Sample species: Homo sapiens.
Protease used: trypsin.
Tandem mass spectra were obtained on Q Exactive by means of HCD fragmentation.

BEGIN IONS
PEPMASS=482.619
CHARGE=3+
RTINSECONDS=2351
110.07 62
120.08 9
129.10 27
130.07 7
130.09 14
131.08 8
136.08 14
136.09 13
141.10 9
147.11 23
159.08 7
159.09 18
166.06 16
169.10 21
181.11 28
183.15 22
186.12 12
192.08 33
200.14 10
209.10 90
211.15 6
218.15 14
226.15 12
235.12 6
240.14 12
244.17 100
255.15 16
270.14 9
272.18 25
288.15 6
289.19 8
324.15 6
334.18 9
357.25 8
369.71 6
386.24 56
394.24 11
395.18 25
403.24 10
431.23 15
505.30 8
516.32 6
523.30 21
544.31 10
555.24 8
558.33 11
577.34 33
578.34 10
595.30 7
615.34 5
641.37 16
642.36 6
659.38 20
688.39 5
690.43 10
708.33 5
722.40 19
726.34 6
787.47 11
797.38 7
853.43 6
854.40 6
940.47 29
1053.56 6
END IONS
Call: ASTK[+57.0215]LTPIGYIPK
Posterior probability: 70%
Explained peaks: 147.11 is y1 | 244.17 is y2 | 357.25 is y3 | 577.34 is y5 | 690.43 is y6 | 787.47 is y7 | 394.24 is y7 2+ | 159.08 is b2 | 558.33 is b5 | 659.38 is b6 | 129.10 is y1-H2O | 130.09 is y1-NH3 | 226.15 is y2-H2O | 641.37 is b6-H2O | 369.71 is b7-H2O 2+ | 131.08 is a2 | 334.18 is int(IGY) | 431.23 is int(PIGY) | 544.31 is int(PIGYI) | 136.08 is imm. Y